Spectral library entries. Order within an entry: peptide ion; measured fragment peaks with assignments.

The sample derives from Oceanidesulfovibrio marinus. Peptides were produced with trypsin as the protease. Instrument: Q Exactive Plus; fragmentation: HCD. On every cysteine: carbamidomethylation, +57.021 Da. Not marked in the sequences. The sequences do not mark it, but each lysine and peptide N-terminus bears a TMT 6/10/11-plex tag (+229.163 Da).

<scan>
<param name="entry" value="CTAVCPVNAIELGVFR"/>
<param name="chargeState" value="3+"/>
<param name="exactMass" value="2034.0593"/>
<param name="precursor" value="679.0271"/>
<ms2>
  <ion mz="110.072" RelativeIntensity="4"/>
  <ion mz="116.017" RelativeIntensity="5"/>
  <ion mz="117.102" RelativeIntensity="4"/>
  <ion mz="120.081" RelativeIntensity="11" assignment="imm F"/>
  <ion mz="133.043" RelativeIntensity="72" assignment="imm C(cam)"/>
  <ion mz="158.093" RelativeIntensity="8" assignment="y1-NH3"/>
  <ion mz="169.097" RelativeIntensity="5"/>
  <ion mz="169.134" RelativeIntensity="75" assignment="PV-CO internal"/>
  <ion mz="175.119" RelativeIntensity="17" assignment="y1"/>
  <ion mz="186.087" RelativeIntensity="9" assignment="NA internal"/>
  <ion mz="197.128" RelativeIntensity="18" assignment="PV internal"/>
  <ion mz="230.170" RelativeIntensity="10" assignment="intact tag"/>
  <ion mz="235.119" RelativeIntensity="4"/>
  <ion mz="243.134" RelativeIntensity="4" assignment="IE internal"/>
  <ion mz="248.180" RelativeIntensity="6"/>
  <ion mz="272.641" RelativeIntensity="5"/>
  <ion mz="281.646" RelativeIntensity="10"/>
  <ion mz="299.171" RelativeIntensity="6" assignment="NAI internal"/>
  <ion mz="305.160" RelativeIntensity="7" assignment="y2-NH3"/>
  <ion mz="311.171" RelativeIntensity="30" assignment="PVN internal"/>
  <ion mz="322.187" RelativeIntensity="10" assignment="y2"/>
  <ion mz="329.164" RelativeIntensity="5"/>
  <ion mz="331.181" RelativeIntensity="15"/>
  <ion mz="339.694" RelativeIntensity="6"/>
  <ion mz="357.159" RelativeIntensity="9" assignment="VCP internal"/>
  <ion mz="365.691" RelativeIntensity="17"/>
  <ion mz="376.275" RelativeIntensity="10"/>
  <ion mz="382.208" RelativeIntensity="12" assignment="PVNA internal"/>
  <ion mz="390.201" RelativeIntensity="5" assignment="b1"/>
  <ion mz="391.771" RelativeIntensity="8"/>
  <ion mz="400.275" RelativeIntensity="5"/>
  <ion mz="411.196" RelativeIntensity="11"/>
  <ion mz="414.217" RelativeIntensity="4"/>
  <ion mz="421.255" RelativeIntensity="5" assignment="y3"/>
  <ion mz="450.271" RelativeIntensity="5"/>
  <ion mz="459.723" RelativeIntensity="5"/>
  <ion mz="471.201" RelativeIntensity="4" assignment="CPVN internal"/>
  <ion mz="478.277" RelativeIntensity="26" assignment="y4"/>
  <ion mz="489.360" RelativeIntensity="4"/>
  <ion mz="491.248" RelativeIntensity="11" assignment="b2"/>
  <ion mz="509.256" RelativeIntensity="4"/>
  <ion mz="514.363" RelativeIntensity="5"/>
  <ion mz="534.293" RelativeIntensity="5" assignment="a3"/>
  <ion mz="542.240" RelativeIntensity="4"/>
  <ion mz="562.286" RelativeIntensity="56" assignment="b3"/>
  <ion mz="591.362" RelativeIntensity="29" assignment="y5"/>
  <ion mz="601.797" RelativeIntensity="39"/>
  <ion mz="633.359" RelativeIntensity="6" assignment="a4"/>
  <ion mz="660.354" RelativeIntensity="4"/>
  <ion mz="661.354" RelativeIntensity="100" assignment="b4"/>
  <ion mz="702.391" RelativeIntensity="4" assignment="y6-H2O"/>
  <ion mz="720.404" RelativeIntensity="41" assignment="y6"/>
  <ion mz="730.376" RelativeIntensity="21"/>
  <ion mz="782.532" RelativeIntensity="4"/>
  <ion mz="793.389" RelativeIntensity="14" assignment="a5"/>
  <ion mz="821.385" RelativeIntensity="93" assignment="b5"/>
  <ion mz="833.488" RelativeIntensity="33" assignment="y7"/>
  <ion mz="904.525" RelativeIntensity="23" assignment="y8"/>
  <ion mz="1001.543" RelativeIntensity="9" assignment="y9-NH3"/>
  <ion mz="1017.500" RelativeIntensity="8" assignment="b7"/>
  <ion mz="1018.571" RelativeIntensity="66" assignment="y9"/>
  <ion mz="1117.635" RelativeIntensity="6" assignment="y10"/>
  <ion mz="1197.665" RelativeIntensity="6" assignment="y11-NH3"/>
  <ion mz="1214.691" RelativeIntensity="19" assignment="y11"/>
</ms2>
</scan>
Assignment confidence: high

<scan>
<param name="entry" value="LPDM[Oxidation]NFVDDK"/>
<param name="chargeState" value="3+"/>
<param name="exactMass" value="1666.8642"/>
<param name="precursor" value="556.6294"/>
<ms2>
  <ion mz="101.071" RelativeIntensity="7"/>
  <ion mz="110.072" RelativeIntensity="41"/>
  <ion mz="120.081" RelativeIntensity="88" assignment="imm F"/>
  <ion mz="136.076" RelativeIntensity="73"/>
  <ion mz="141.102" RelativeIntensity="11"/>
  <ion mz="153.077" RelativeIntensity="11"/>
  <ion mz="158.092" RelativeIntensity="8"/>
  <ion mz="166.053" RelativeIntensity="100"/>
  <ion mz="169.097" RelativeIntensity="11"/>
  <ion mz="175.119" RelativeIntensity="38"/>
  <ion mz="181.072" RelativeIntensity="11"/>
  <ion mz="186.087" RelativeIntensity="9"/>
  <ion mz="213.087" RelativeIntensity="11"/>
  <ion mz="230.170" RelativeIntensity="41" assignment="intact tag"/>
  <ion mz="248.181" RelativeIntensity="38"/>
  <ion mz="250.673" RelativeIntensity="16"/>
  <ion mz="253.085" RelativeIntensity="29"/>
  <ion mz="276.101" RelativeIntensity="11"/>
  <ion mz="277.085" RelativeIntensity="23"/>
  <ion mz="285.134" RelativeIntensity="10"/>
  <ion mz="301.207" RelativeIntensity="15"/>
  <ion mz="316.096" RelativeIntensity="24"/>
  <ion mz="328.140" RelativeIntensity="8"/>
  <ion mz="329.238" RelativeIntensity="8"/>
  <ion mz="334.106" RelativeIntensity="19"/>
  <ion mz="343.254" RelativeIntensity="19" assignment="b1"/>
  <ion mz="351.133" RelativeIntensity="8"/>
  <ion mz="351.688" RelativeIntensity="10"/>
  <ion mz="357.186" RelativeIntensity="7"/>
  <ion mz="368.229" RelativeIntensity="8"/>
  <ion mz="372.244" RelativeIntensity="19"/>
  <ion mz="376.275" RelativeIntensity="37" assignment="y1"/>
  <ion mz="376.710" RelativeIntensity="8"/>
  <ion mz="385.255" RelativeIntensity="40"/>
  <ion mz="400.275" RelativeIntensity="7"/>
  <ion mz="408.197" RelativeIntensity="23"/>
  <ion mz="411.244" RelativeIntensity="16"/>
  <ion mz="427.733" RelativeIntensity="7"/>
  <ion mz="456.293" RelativeIntensity="17"/>
  <ion mz="457.334" RelativeIntensity="8"/>
  <ion mz="485.328" RelativeIntensity="67"/>
  <ion mz="489.359" RelativeIntensity="10"/>
  <ion mz="491.301" RelativeIntensity="15" assignment="y2"/>
  <ion mz="513.360" RelativeIntensity="12"/>
  <ion mz="524.355" RelativeIntensity="34"/>
  <ion mz="529.241" RelativeIntensity="8"/>
  <ion mz="534.781" RelativeIntensity="7"/>
  <ion mz="553.345" RelativeIntensity="26"/>
  <ion mz="590.407" RelativeIntensity="9"/>
  <ion mz="598.412" RelativeIntensity="82"/>
  <ion mz="606.329" RelativeIntensity="37" assignment="y3"/>
  <ion mz="616.352" RelativeIntensity="13"/>
  <ion mz="656.372" RelativeIntensity="10"/>
  <ion mz="702.368" RelativeIntensity="11" assignment="b4"/>
  <ion mz="704.985" RelativeIntensity="23"/>
  <ion mz="705.398" RelativeIntensity="19" assignment="y4"/>
  <ion mz="713.366" RelativeIntensity="8"/>
  <ion mz="761.475" RelativeIntensity="22"/>
  <ion mz="763.418" RelativeIntensity="19"/>
  <ion mz="811.386" RelativeIntensity="8"/>
  <ion mz="816.412" RelativeIntensity="18" assignment="b5"/>
  <ion mz="818.495" RelativeIntensity="14"/>
  <ion mz="831.403" RelativeIntensity="8"/>
  <ion mz="862.487" RelativeIntensity="10"/>
</ms2>
</scan>
Assignment confidence: high